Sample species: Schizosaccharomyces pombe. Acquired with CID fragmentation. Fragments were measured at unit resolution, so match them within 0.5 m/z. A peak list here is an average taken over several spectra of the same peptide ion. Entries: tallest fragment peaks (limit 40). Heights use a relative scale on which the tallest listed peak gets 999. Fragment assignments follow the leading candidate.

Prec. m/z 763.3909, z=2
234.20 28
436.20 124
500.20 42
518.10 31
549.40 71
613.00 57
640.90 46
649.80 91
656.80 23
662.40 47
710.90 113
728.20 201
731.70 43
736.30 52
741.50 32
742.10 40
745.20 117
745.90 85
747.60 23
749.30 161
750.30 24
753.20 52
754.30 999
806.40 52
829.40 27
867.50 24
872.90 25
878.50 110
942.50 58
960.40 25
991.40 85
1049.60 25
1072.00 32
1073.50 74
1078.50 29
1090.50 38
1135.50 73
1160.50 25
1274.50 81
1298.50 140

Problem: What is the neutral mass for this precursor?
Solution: That works out to 1524.767 Da: (m/z − 1.00728) × 2.

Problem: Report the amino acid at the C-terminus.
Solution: Lysine, written K.

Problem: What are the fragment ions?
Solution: 234.20 = y2 +SK, 436.20 = y4 +SD, 549.40 = y5 +I, 662.40 = y6 +L, 749.30 = y7 +S, 878.50 = y8 +E, 991.40 = y9 +L, 1078.50 = y10 +S, 1135.50 = y11 +G, 1298.50 = y12 +Y, 649.80 = y12²⁺, 1090.50 = b10, 518.10 = b5-NH3, 960.40 = b9-NH3, 1073.50 = b10-NH3, 1160.50 = b11-NH3, 1274.50 = b12-H2O, 754.30 = parent-H2O²⁺, 750.30 = y7 iso1

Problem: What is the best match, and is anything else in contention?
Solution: QVYGSLESLISDSK
Chance of being right: 0.99

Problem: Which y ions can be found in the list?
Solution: y2, y4, y5, y6, y7, y8, y9, y10, y11 and y12.

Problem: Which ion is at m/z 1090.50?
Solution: m/z: 1090.50 | Ion: b10 | Description: the first 10 residues (QVYGSLESLI), charge 1+

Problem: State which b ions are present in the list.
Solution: b10.